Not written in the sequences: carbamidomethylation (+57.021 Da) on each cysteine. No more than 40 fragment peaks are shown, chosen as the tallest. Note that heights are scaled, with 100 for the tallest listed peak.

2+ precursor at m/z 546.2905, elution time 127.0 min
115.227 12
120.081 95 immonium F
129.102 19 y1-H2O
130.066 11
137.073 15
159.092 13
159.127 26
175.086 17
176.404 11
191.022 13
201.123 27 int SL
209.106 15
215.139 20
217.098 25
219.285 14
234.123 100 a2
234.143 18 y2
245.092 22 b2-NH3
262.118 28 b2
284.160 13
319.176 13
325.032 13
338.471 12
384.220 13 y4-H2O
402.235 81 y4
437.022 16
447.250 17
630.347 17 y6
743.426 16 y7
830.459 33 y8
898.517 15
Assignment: NFSLDIPASK
Estimated probability: 99%
Mods: none; Molecular formula: C49H78N12O16; Share of listed intensity explained: 62%; Bonds covered: 5 of 9; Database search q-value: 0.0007; Protein: Uncharacterized protein (LOC112283755, A9TKP2)

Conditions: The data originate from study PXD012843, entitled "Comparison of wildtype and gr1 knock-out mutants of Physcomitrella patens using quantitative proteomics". Taxonomy: Physcomitrium patens. Recorded for this sample: material: protonema; treatment: high light; time: 1 h; mixed genotypes: wild type background (plastid roGFP2 sensor line) and gr1 knockout. Digestion was done with trypsin. Fragmentation was carried out by HCD, with Q Exactive as the instrument.